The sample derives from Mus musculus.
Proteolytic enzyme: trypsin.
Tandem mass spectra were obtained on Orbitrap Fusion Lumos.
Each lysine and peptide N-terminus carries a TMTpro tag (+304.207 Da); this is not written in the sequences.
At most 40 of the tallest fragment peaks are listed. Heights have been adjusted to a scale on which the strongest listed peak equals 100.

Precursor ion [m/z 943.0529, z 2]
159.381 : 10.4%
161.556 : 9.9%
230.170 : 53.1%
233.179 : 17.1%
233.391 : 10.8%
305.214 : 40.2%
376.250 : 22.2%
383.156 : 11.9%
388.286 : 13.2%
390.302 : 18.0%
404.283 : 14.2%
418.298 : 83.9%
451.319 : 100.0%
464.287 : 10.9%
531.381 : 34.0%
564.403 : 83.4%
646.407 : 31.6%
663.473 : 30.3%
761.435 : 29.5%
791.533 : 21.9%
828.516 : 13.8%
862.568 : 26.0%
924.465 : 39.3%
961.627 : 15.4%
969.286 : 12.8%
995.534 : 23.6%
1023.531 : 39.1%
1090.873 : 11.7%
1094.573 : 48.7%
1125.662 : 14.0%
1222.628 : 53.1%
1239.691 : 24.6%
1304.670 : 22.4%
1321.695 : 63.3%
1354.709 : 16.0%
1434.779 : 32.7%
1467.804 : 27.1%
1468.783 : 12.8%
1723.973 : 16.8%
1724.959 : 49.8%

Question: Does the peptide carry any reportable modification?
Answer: Yes, specifically dioxidation on M5.

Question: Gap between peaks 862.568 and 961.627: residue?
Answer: Difference 99.059, in line with valine (V) (residue mass 99.068).

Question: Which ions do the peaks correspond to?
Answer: 451.319 [y1], 564.403 [y2], 663.473 [y3], 791.533 [y4], 862.568 [y5], 961.627 [y6], 1239.691 [y8], 1354.709 [y9], 1467.804 [y10], 418.298 [b1], 531.381 [b2], 646.407 [b3], 761.435 [b4], 924.465 [b5], 1023.531 [b6], 1094.573 [b7], 1222.628 [b8], 1321.695 [b9], 1434.779 [b10], 1304.670 [b9-NH3], 390.302 [a1], 995.534 [a6], 305.214 [cleaved tag]

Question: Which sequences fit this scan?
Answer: {"LIDDM[Dioxidation]VAQVLK": "90%"}

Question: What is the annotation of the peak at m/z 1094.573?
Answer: It is b7 at m/z 1094.573: the first 7 residues (LIDDMVA), charge 1+.

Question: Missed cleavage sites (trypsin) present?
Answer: None present.